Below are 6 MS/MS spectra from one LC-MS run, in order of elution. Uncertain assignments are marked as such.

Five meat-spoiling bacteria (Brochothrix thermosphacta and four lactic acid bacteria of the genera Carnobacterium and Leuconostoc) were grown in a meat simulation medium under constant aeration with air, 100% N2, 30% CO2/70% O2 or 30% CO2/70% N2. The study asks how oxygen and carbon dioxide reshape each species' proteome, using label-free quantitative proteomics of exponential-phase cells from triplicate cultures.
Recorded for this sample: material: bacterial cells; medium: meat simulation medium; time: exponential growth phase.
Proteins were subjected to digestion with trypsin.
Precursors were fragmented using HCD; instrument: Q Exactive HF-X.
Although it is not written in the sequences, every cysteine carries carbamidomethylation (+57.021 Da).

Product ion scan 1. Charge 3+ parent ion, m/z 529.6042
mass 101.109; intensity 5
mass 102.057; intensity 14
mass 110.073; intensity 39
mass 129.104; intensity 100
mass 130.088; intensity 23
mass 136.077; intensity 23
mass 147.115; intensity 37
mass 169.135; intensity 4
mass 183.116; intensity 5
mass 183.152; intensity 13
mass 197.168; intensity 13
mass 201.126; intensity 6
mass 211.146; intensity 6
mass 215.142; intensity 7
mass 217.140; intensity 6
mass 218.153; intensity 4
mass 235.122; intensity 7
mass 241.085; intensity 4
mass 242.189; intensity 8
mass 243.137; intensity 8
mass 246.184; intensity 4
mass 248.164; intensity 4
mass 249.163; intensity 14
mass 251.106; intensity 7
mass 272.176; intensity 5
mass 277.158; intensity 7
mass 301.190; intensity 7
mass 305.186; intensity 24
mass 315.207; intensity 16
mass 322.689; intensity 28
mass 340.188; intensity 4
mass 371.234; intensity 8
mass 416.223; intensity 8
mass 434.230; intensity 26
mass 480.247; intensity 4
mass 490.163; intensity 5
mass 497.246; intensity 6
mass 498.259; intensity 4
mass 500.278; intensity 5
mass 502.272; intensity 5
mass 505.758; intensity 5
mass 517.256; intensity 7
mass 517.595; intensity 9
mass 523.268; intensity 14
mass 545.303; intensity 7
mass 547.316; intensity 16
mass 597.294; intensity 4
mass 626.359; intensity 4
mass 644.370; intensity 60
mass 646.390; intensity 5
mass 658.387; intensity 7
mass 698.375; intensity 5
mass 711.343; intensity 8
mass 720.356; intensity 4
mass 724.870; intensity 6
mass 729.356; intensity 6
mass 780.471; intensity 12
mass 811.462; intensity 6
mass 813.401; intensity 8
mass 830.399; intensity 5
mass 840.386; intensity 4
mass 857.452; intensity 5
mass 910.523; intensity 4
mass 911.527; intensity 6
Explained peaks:
147.115	y1 +K
218.153	y2 +A
315.207	y3 +P
545.303	y5 +ET
658.387	y6 +L
235.122	b2 +HP
129.104	y1-H2O
130.088	y1-NH3
201.126	y2-NH3
517.256	b5-H2O
101.109	imm. K
102.057	imm. E
110.073	imm. H
136.077	imm. Y
First choice: HPDGKNDYLETPAK selected as M+2 [highly likely]
Calculated monoisotopic mass: 1583.7580 Da

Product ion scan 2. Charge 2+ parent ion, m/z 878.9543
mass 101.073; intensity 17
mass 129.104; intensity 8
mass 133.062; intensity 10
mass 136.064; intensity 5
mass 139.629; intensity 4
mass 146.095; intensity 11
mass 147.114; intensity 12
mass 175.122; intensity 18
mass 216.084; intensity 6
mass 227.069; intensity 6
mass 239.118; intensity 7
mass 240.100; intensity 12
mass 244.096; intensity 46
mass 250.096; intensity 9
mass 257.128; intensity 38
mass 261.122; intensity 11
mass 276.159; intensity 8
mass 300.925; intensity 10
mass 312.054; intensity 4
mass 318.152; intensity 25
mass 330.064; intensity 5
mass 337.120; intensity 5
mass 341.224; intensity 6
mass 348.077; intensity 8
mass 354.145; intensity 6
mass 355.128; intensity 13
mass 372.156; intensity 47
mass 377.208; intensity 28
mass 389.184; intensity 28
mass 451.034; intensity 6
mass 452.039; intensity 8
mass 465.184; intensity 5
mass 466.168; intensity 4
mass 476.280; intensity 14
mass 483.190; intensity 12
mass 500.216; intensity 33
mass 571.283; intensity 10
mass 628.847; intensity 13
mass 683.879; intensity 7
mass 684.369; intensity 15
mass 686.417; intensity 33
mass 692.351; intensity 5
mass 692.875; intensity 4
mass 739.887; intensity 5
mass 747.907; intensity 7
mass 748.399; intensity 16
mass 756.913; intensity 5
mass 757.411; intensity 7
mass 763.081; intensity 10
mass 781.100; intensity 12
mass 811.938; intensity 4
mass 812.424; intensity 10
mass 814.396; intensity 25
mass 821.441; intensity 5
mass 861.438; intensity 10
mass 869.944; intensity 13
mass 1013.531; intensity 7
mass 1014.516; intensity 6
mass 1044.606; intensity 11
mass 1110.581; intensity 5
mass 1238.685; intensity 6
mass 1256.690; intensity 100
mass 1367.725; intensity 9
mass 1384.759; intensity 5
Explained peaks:
147.114	y1 +K
276.159	y2 +E
377.208	y3 +T
476.280	y4 +V
686.417	y6 +PI
1044.606	y9 +TEK
1256.690	y11 +PD
628.847	y11 2+
1384.759	y12 +Q
692.875	y12 2+
756.913	y13 2+ +Q
244.096	b2 +DQ
372.156	b3 +Q
500.216	b4 +Q
129.104	y1-H2O
1238.685	y11-H2O
1367.725	y12-NH3
683.879	y12-H2O 2+
684.369	y12-NH3 2+
747.907	y13-H2O 2+
748.399	y13-NH3 2+
811.938	y14-H2O 2+
812.424	y14-NH3 2+
227.069	b2-NH3
354.145	b3-H2O
355.128	b3-NH3
483.190	b4-NH3
869.944	precursor-NH3 2+
257.128	internal QQ
571.283	internal PDTEK
101.073	imm. Q
757.411	y13 2+ 13C
First choice: DQQQPDTEKPIVTEK selected as M+1 [almost certain]
Calculated monoisotopic mass: 1754.8687 Da

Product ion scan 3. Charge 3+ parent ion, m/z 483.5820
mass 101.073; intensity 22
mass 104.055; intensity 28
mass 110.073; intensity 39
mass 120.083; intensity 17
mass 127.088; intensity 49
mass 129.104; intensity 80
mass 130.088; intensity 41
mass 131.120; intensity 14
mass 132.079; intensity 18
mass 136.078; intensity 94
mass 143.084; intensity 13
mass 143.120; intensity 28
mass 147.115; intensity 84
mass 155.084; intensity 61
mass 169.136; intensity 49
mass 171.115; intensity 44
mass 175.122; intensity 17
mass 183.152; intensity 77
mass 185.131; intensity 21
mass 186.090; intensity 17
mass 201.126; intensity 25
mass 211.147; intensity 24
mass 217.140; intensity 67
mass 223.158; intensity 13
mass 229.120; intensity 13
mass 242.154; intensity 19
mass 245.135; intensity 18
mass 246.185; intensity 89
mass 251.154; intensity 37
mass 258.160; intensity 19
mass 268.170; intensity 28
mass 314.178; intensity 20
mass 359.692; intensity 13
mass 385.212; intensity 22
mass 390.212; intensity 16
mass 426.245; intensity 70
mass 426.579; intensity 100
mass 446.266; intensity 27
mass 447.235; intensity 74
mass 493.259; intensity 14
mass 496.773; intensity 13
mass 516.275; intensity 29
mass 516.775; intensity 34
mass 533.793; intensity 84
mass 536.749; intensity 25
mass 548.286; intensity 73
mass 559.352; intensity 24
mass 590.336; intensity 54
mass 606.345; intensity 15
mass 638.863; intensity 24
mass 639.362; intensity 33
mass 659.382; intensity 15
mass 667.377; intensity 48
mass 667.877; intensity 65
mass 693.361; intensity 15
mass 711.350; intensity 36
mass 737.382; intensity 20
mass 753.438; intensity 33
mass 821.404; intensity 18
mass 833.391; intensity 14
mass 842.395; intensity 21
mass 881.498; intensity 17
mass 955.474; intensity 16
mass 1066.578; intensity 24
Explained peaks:
175.122	y1 +R
390.212	y3 +NT
447.235	y4 +G
548.286	y5 +T
711.350	y6 +Y
842.395	y7 +M
955.474	y8 +L
493.259	b4
606.345	b5 +L
737.382	b6 +M
258.160	y2-H2O
101.073	imm. Q
104.055	imm. M
110.073	imm. H
136.078	imm. Y
First choice: NQLHLMYTGNTR selected as M+1 [almost certain]
Calculated monoisotopic mass: 1446.7038 Da

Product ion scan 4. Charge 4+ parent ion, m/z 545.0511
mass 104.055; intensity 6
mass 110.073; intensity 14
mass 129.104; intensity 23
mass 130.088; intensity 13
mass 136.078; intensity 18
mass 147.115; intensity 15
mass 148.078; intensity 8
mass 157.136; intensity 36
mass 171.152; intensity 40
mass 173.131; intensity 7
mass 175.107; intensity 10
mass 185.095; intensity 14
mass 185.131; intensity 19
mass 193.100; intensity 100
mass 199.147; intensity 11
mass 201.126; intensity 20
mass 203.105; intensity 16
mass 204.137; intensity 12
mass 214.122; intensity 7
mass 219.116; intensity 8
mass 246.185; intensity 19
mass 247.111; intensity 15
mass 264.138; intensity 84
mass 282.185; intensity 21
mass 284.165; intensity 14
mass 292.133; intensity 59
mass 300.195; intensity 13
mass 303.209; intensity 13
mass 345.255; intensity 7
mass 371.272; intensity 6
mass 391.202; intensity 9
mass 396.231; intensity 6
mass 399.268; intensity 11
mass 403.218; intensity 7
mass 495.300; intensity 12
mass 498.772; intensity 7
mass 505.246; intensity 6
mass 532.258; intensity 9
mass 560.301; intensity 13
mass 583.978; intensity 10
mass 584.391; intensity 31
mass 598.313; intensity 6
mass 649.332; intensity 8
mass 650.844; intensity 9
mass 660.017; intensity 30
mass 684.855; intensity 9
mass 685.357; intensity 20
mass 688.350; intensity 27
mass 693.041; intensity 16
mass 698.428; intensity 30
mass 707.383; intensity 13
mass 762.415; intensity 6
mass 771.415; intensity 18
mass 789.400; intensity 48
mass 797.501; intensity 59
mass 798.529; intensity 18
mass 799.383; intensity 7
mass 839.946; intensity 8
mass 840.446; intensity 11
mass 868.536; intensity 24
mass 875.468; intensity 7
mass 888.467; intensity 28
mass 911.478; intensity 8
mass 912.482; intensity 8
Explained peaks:
147.115	y1 +K
650.844	y12 2+
707.383	y13 2+ +L
771.415	y14 2+ +Q
839.946	y15 2+ +H
560.301	y15 3+
875.468	y16 2+ +A
583.978	y16 3+
660.017	y18 3+ +DI
693.041	y19 3+ +V
199.147	b2 +VV
129.104	y1-H2O
130.088	y1-NH3
911.478	y9-H2O
762.415	y14-H2O 2+
171.152	a2
110.073	imm. H
840.446	y15 2+ 13C
912.482	y9-H2O 13C
First choice: VVDIAHQLSQRPQDLSGGQK selected as M+1 [highly likely]
Calculated monoisotopic mass: 2175.1396 Da

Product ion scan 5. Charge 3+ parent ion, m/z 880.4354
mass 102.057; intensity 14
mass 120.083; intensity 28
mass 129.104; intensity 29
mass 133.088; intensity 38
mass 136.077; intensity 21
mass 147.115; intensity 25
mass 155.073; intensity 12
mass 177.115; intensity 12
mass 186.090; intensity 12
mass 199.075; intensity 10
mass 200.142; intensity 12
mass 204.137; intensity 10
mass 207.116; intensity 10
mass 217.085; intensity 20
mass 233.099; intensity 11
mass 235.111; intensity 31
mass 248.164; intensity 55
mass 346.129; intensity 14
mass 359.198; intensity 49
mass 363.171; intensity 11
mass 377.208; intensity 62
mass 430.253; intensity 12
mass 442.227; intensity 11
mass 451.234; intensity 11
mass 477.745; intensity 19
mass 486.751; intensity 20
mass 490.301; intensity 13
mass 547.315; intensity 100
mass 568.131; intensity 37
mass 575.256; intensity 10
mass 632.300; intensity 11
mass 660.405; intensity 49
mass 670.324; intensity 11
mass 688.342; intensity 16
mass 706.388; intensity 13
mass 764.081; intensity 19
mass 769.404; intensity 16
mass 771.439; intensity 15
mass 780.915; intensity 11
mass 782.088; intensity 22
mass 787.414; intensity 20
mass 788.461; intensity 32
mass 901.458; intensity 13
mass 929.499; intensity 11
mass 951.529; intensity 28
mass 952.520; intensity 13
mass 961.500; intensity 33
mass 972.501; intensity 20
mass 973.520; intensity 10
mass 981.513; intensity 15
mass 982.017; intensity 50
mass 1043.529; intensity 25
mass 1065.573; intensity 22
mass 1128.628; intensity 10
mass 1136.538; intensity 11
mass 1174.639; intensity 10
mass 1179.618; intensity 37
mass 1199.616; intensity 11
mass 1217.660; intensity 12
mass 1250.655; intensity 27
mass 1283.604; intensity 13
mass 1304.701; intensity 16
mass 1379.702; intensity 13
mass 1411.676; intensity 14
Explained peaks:
147.115	y1 +K
248.164	y2 +T
377.208	y3 +E
547.315	y5 +GI
660.405	y6 +I
788.461	y7 +Q
951.529	y8 +Y
1065.573	y9 +N
1179.618	y10 +N
1250.655	y11 +A
1379.702	y12 +E
575.256	b5
688.342	b6 +I
787.414	b7 +V
901.458	b8 +N
451.234	b8 2+
972.501	b9 +A
486.751	b9 2+
1043.529	b10 +A
129.104	y1-H2O
359.198	y3-H2O
771.439	y7-NH3
670.324	b6-H2O
769.404	b7-H2O
442.227	b8-H2O 2+
477.745	b9-H2O 2+
102.057	a1
233.099	a2
186.090	internal NA
199.075	internal SE-H2O
200.142	internal AK
217.085	internal SE
346.129	internal SEE
136.077	imm. Y
First choice: EMAKDIVNAASEEANNYQIGIETK selected as M+1 [almost certain]
Calculated monoisotopic mass: 2637.2592 Da

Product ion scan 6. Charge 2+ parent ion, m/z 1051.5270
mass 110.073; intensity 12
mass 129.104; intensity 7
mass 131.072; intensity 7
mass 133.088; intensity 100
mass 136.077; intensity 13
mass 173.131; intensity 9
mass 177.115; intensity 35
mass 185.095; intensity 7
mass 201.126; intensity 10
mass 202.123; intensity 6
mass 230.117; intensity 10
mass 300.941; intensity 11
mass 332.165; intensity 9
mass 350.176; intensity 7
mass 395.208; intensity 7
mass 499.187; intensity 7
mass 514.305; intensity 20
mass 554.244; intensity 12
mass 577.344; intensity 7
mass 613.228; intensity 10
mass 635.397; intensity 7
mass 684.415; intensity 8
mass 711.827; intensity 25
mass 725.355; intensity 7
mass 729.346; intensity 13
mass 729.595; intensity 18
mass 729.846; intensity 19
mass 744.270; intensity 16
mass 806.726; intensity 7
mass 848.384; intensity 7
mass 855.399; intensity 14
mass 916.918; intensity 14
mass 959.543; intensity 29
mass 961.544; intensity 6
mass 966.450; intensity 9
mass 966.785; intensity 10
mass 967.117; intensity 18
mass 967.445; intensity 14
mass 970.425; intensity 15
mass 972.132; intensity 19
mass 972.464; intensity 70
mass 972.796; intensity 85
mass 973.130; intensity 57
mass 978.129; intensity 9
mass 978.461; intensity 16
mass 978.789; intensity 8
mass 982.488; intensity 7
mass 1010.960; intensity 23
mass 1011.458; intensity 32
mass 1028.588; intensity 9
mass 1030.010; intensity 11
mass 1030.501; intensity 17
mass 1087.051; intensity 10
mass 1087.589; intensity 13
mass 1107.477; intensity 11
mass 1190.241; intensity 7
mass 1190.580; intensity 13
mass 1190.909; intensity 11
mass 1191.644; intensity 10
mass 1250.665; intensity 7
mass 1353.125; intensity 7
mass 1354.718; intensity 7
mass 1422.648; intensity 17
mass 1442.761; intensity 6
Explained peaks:
514.305	y4
684.415	y6 +GL
1028.588	y10
1191.644	y11 +Y
1354.718	y12 +Y
201.126	b2 +SI
173.131	a2
136.077	imm. Y
First choice: SIEN[Deamidated]GSASYYTATAGLPELR selected as M+1 [more likely than not]